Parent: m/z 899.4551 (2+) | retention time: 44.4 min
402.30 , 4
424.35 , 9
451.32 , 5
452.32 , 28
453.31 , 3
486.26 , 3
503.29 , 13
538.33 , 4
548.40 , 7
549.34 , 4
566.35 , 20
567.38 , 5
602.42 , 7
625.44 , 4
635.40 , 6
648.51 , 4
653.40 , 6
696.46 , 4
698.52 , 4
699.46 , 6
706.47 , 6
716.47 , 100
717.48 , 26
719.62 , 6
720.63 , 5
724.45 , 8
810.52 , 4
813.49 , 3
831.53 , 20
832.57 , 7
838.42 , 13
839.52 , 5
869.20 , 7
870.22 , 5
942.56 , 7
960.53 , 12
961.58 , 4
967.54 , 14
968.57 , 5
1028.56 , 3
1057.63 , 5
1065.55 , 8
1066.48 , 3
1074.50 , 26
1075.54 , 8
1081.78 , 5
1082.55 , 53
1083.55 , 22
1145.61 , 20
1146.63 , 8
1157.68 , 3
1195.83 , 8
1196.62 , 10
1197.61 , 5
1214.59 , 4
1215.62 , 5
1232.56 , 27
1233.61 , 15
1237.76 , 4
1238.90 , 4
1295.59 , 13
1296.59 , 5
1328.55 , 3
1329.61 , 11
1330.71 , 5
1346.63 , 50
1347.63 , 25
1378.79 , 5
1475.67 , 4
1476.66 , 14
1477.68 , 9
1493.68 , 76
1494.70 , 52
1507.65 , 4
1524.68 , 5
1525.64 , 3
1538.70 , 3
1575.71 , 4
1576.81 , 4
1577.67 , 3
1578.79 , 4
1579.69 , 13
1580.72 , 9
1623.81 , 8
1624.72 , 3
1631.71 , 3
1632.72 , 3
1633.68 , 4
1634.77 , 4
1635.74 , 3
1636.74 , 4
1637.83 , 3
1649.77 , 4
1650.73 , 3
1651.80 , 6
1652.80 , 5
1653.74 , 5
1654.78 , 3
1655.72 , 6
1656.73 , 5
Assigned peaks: 402.30 y3 +QVR | 503.29 y4 +T | 602.42 y5 +V | 716.47 y6 +N | 831.53 y7 +D | 960.53 y8 +E | 1074.50 y9 +N | 1145.61 y10 +A | 1232.56 y11 +S | 1346.63 y12 +N | 452.32 b1 +(itraq8)-F | 566.35 b2 +N | 653.40 b3 +S | 724.45 b4 +A | 838.42 b5 +N | 967.54 b6 +E | 1082.55 b7 +D | 1196.62 b8 +N | 1295.59 b9 +V | 1524.68 b11 +TQ | 1623.81 b12 +V | 486.26 y4-NH3 | 698.52 y6-H2O | 699.46 y6-NH3 | 813.49 y7-H2O | 942.56 y8-H2O | 1214.59 y11-H2O | 1215.62 y11-NH3 | 1329.61 y12-NH3 | 548.40 b2-H2O | 635.40 b3-H2O | 706.47 b4-H2O | 1065.55 b7-NH3 | 1378.79 b10-H2O | 1507.65 b11-NH3 | 424.35 a1 | 538.33 a2 | 625.44 a3 | 696.46 a4 | 810.52 a5 | 453.31 b1 isotope | 567.38 b2 isotope | 717.48 y6 isotope | 832.57 y7 isotope | 839.52 b5 isotope | 961.58 y8 isotope | 968.57 b6 isotope | 1066.48 b7-NH3 isotope | 1075.54 y9 isotope | 1083.55 b7 isotope | 1146.63 y10 isotope | 1197.61 b8 isotope | 1233.61 y11 isotope | 1296.59 b9 isotope | 1330.71 y12-NH3 isotope | 1347.63 y12 isotope | 1525.64 b11 isotope | 1624.72 b12 isotope
Peptide: (itraq8)-FNSANEDNVTQVR [99%]
Precursor error: -0.2 ppm; Explained intensity: 69%; Bond coverage: 12 of 12; Source protein: Catalase (Cat, P04762); Protein positions: 432-444; Observed mass: 1796.896 Da

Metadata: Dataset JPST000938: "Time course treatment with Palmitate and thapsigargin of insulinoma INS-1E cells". The sample is from Rattus rattus. The sample: material: INS-1E insulinoma cells; strain: INS-1E. Enzyme: trypsin. These are CID spectra acquired on LTQ Orbitrap Velos. MS2 resolution: low (0.5 m/z tolerance).